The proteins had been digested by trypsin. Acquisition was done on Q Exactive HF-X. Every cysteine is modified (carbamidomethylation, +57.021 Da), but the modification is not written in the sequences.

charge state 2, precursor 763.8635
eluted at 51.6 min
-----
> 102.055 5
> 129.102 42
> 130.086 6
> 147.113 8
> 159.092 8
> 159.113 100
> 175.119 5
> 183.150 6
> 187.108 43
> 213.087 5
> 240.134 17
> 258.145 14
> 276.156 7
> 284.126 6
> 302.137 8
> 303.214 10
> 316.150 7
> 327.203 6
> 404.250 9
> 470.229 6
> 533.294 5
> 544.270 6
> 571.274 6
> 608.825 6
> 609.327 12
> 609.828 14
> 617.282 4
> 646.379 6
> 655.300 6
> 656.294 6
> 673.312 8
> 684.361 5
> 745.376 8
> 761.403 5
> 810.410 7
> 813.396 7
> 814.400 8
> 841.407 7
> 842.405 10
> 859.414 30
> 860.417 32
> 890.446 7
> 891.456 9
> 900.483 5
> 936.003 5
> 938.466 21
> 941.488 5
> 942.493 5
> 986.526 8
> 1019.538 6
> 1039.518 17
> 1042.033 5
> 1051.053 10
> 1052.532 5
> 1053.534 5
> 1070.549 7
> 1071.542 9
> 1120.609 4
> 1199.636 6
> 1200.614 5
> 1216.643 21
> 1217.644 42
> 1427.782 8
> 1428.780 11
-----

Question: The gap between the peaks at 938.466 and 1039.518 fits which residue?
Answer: Taking the difference yields 101.052, in agreement with threonine (T), residue mass 101.048.

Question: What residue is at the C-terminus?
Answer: Arginine, symbol R.

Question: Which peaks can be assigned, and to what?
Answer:
175.119  y(1) +R
303.214  y(2) +K
810.410  y(6)
938.466  y(8) +GA
1039.518  y(9) +T
187.108  b(2) +VS
302.137  b(3) +D
284.126  b(3)-H2O
159.113  a(2)
159.092  immonium W

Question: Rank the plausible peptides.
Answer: VSDWTGATYQDKR
Chance of being right: 99%

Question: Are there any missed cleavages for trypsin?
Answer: 1, on the C-terminal side of K12.